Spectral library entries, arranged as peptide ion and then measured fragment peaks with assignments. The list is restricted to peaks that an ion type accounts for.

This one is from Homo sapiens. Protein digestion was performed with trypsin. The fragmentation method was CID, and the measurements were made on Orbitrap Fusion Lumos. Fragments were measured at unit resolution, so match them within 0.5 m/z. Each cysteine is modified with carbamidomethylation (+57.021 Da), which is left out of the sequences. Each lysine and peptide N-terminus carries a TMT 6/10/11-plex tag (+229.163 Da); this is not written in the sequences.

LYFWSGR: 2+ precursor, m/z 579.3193
175.1 0.07 (y1); 215.2 0.06 (y2-NH3); 232.2 0.03 (y2); 302.2 0.12 (y3-NH3); 315.3 0.21 (a1)
319.2 0.05 (y3); 343.3 0.38 (b1); 478.3 0.05 (a2); 505.3 0.17 (y4); 506.4 0.40 (b2)
570.4 0.58 (p-H2O²⁺); 625.4 0.07 (a3); 652.4 0.35 (y5); 653.4 0.56 (b3); 654.3 0.04 (b3 isotope)
797.5 0.07 (y6-H2O); 811.5 0.12 (a4); 815.5 1.00 (y6); 816.5 0.06 (y6 isotope); 839.5 0.50 (b4)
908.6 0.05 (b5-H2O); 926.6 0.44 (b5); 965.6 0.08 (b6-H2O); 983.6 0.33 (b6)
Reliability: 0.99

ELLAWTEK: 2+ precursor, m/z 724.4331
331.2 0.12 (a1); 359.2 0.46 (b1); 376.3 0.38 (y1); 444.3 0.12 (a2); 472.3 0.59 (b2)
473.3 0.03 (b2 isotope); 487.3 0.05 (y2-H2O); 505.3 0.25 (y2); 557.4 0.11 (a3); 585.4 0.95 (b3)
586.3 0.05 (b3 isotope); 606.4 0.64 (y3); 607.5 0.06 (y3 isotope); 656.4 0.93 (b4); 657.6 0.03 (b4 isotope)
715.6 0.44 (p-H2O²⁺); 792.5 0.90 (y4); 793.5 0.03 (y4 isotope); 814.5 0.15 (a5); 842.5 0.39 (b5)
843.4 0.03 (b5 isotope); 863.5 1.00 (y5); 864.4 0.06 (y5 isotope); 943.6 0.18 (b6); 976.6 0.56 (y6)
1044.6 0.03 (a7); 1054.6 0.09 (b7-H2O); 1071.7 0.04 (y7-H2O); 1072.6 0.29 (b7); 1089.6 0.50 (y7)
1090.6 0.11 (y7 isotope)
Reliability: 0.99

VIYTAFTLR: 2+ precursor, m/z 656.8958
301.2 0.10 (a1); 329.3 0.33 (b1); 414.4 0.05 (a2); 442.4 0.17 (b2); 536.3 0.07 (y4)
605.4 0.14 (b3); 607.4 0.06 (y5); 647.9 1.00 (p-H2O²⁺); 688.5 0.05 (b4-H2O); 706.5 0.05 (b4)
708.4 0.18 (y6); 777.6 0.23 (b5); 853.5 0.07 (y7-H2O); 871.5 0.29 (y7); 924.6 0.20 (b6)
984.6 0.64 (y8); 985.6 0.04 (y8 isotope); 1007.6 0.12 (b7-H2O); 1025.7 0.16 (b7); 1120.7 0.18 (b8-H2O)
1138.7 0.10 (b8)
Reliability: 0.99